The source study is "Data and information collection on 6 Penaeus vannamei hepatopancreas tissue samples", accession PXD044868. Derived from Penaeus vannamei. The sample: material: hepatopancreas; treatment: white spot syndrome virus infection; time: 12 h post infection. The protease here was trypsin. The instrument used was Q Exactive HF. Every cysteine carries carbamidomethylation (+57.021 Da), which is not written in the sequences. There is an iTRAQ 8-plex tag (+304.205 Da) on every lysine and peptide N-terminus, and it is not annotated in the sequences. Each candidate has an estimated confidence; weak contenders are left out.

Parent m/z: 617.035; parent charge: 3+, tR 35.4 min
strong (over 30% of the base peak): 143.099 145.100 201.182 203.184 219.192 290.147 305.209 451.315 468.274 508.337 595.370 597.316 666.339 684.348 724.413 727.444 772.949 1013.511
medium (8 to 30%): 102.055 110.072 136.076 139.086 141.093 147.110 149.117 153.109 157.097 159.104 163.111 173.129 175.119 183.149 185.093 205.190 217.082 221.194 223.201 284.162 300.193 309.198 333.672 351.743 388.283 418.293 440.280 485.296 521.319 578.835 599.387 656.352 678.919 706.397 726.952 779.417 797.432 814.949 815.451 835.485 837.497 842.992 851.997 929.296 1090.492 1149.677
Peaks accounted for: y1 = 451.315, b1 = 418.293, b7(2+) = 521.319, b8(2+) = 578.835, Imm-E = 102.055
Suggested sequence: LGVVRPDDELK (unlikely)